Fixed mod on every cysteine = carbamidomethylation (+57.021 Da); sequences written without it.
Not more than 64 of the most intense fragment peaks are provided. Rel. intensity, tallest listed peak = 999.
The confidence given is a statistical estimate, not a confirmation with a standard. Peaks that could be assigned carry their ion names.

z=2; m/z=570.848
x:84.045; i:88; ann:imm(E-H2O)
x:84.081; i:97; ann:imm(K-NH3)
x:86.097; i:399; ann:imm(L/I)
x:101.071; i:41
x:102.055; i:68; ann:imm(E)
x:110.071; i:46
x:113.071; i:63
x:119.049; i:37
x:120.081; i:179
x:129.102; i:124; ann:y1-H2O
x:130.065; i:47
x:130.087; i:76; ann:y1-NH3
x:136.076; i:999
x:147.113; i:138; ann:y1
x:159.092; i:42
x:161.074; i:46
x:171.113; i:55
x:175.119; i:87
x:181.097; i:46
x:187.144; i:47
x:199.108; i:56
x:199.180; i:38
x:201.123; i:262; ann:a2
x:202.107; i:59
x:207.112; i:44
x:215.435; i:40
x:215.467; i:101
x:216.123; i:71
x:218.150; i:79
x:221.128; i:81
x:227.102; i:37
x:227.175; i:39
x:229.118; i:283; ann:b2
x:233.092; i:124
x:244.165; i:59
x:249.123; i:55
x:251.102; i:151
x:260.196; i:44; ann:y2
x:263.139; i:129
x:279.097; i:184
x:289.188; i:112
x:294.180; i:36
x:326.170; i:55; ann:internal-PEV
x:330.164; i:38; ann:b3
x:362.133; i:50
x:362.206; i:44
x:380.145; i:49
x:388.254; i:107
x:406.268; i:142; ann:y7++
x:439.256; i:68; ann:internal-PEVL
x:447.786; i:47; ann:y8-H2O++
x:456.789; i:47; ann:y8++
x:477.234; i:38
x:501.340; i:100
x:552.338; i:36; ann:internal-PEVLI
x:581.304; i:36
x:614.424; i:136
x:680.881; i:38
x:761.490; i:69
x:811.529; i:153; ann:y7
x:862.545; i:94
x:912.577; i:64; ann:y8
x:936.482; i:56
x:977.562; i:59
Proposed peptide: VETPEVLILK 0.90
Modifications: none
Formula: C53H93N11O16
Monoisotopic mass: 1139.6802 Da
Backbone bonds with an ion: 4 of 9
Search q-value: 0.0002
Neutral mass: 1139.681 Da

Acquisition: The proteins underwent trypsin digestion. Fragment spectra were generated by HCD and measured on Q Exactive HF-X.